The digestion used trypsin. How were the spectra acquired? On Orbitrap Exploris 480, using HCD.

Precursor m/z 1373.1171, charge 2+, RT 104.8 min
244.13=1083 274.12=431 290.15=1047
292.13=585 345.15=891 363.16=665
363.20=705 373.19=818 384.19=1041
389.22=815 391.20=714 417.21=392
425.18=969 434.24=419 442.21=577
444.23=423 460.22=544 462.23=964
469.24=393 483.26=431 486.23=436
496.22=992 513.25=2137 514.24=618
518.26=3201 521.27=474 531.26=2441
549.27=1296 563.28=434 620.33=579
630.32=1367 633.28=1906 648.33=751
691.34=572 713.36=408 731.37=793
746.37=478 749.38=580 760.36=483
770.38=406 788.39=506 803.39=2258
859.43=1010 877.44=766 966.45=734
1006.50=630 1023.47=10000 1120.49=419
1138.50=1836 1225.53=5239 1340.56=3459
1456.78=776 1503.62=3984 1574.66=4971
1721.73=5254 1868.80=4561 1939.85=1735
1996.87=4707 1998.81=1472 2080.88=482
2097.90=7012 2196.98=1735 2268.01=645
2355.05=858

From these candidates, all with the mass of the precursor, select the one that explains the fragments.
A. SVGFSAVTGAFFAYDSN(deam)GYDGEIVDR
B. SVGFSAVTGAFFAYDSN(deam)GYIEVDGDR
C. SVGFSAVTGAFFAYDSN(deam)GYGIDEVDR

Answer: C
Matching b and y ions: 24 for A, 23 for B and 27 for C.

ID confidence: secure
Peak annotations: y2 = 290.15, y3 = 389.22, y4 = 518.26, y5 = 633.28, y6 = 746.37, y7 = 803.39, y8 = 966.45, y9 = 1023.47, y10 = 1138.50, y11 = 1225.53, y12 = 1340.56, y13 = 1503.62, y14 = 1574.66, y15 = 1721.73, y16 = 1868.80, y17 = 1939.85, y18 = 1996.87, y19 = 2097.90, y20 = 2196.98, y21 = 2268.01, y22 = 2355.05, b3 = 244.13, b4 = 391.20, b6 = 549.27, b7 = 648.33, b8 = 749.38, b10 = 877.44, y10-H2O = 1120.49, y19-NH3 = 2080.88, b4-H2O = 373.19, b5-H2O = 460.22, b6-H2O = 531.26, b7-H2O = 630.32, b8-H2O = 731.37, b9-H2O = 788.39, b10-H2O = 859.43, b11-H2O = 1006.50, a4 = 363.20, a6 = 521.27, int(GFS-H2O) = 274.12, int(GFS) = 292.13, int(GFSA) = 363.16